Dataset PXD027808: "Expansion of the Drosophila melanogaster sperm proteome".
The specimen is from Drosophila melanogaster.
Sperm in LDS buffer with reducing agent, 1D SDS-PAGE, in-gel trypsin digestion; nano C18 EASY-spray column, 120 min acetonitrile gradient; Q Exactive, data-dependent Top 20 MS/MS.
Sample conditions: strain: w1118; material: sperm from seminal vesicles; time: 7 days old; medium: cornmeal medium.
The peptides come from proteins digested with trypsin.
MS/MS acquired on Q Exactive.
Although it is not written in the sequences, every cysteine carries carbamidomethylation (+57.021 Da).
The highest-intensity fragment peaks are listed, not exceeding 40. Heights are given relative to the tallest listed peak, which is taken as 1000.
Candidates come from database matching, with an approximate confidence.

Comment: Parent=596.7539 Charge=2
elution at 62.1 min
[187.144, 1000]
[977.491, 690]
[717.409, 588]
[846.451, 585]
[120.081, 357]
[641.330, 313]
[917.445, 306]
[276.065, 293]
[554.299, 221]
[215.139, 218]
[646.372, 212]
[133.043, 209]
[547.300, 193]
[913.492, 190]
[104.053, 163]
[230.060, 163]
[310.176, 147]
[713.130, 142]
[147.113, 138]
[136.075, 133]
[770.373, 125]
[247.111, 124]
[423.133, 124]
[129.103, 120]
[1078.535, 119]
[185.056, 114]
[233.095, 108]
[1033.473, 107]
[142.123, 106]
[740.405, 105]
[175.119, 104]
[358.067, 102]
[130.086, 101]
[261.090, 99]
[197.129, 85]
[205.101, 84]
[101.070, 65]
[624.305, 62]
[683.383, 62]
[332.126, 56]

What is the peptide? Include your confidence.
#1 CDFESPFYK [0.99]

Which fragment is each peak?
y1 (147.11), y2 (310.18), y4 (554.30), y5 (641.33), y6 (770.37), y7 (917.45), b2 (276.07), b3 (423.13), y1-H2O (129.10), y1-NH3 (130.09), y5-NH3 (624.31), a1 (133.04), F immonium (120.08), Y immonium (136.08)
Probably mixed in: LTMEAVCVIR, 2+, precursor 596.32. Ions: y1 (175.12), b2 (215.14), y4 (547.30), y5 (646.37), y6 (717.41), y7 (846.45), y8 (977.49), y9 (1078.54)